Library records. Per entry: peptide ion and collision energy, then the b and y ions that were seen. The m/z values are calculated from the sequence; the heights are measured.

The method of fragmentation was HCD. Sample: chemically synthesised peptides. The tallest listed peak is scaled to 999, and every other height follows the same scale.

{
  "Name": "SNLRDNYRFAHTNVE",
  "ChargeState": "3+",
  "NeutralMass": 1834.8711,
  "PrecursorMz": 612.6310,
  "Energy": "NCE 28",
  "mz_values": [148.060,247.129,315.166,361.172,462.219,487.246,510.254,586.294,619.307,625.799,687.837,738.361,795.382,844.916],
  "intensity_values": [291,416,83,83,42,42,125,208,291,125,957,333,999,125],
  "ann": ["y1","y2","b3","y3","y4","y8++","b8++","b5","b10++","y10++","b11++","b12++","b13++","b14++"]
}

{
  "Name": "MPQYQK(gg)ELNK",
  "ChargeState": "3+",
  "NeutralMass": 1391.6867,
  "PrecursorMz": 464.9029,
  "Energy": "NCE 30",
  "mz_values": [131.081,147.113,229.101,261.156,357.159,374.240,503.282,518.775,520.222,582.804,631.330,648.281,873.479,890.419,1036.542,1164.601],
  "intensity_values": [50,290,30,360,110,220,330,50,80,30,999,100,70,30,240,40],
  "ann": ["y2++","y1","b2","y2","b3","y3","y4","y7++","b4","y8++","y9++","b5","y6","b6","y7","y8"]
}

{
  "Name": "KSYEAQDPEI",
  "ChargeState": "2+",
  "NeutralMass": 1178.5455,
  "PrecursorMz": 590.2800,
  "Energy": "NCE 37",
  "mz_values": [132.102,358.197,379.198,508.240,579.277,707.336,822.363,1048.458],
  "intensity_values": [450,290,60,120,180,210,999,200],
  "ann": ["y1","y3","b3","b4","b5","b6","b7","b9"]
}

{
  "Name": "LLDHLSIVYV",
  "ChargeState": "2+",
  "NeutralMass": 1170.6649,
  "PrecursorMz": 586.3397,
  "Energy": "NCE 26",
  "mz_values": [118.086,281.150,342.202,446.269,479.261,527.800,592.345,679.377,792.461,891.530,1054.593],
  "intensity_values": [120,669,30,40,20,20,80,100,260,999,240],
  "ann": ["y1","y2","b3","b8++","b4","b9++","b5","b6","b7","b8","b9"]
}

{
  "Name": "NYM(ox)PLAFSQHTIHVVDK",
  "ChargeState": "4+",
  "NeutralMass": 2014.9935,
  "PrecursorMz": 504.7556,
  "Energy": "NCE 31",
  "mz_values": [147.113,262.140,278.114,361.208,425.149,437.567,460.277,474.767,498.940,531.291,582.312,597.336,635.286,655.846,691.365,710.420,747.907,796.433,811.467,948.526,1163.617],
  "intensity_values": [396,460,365,349,412,32,206,222,48,650,460,254,32,412,999,190,349,460,301,174,48],
  "ann": ["y1","y2","b2","y3","b3","y11+++","y4","y8++","y13+++","y14+++","y10++","y5","b5","y11++","y12++","y6","y13++","y14++","y7","y8","y10"]
}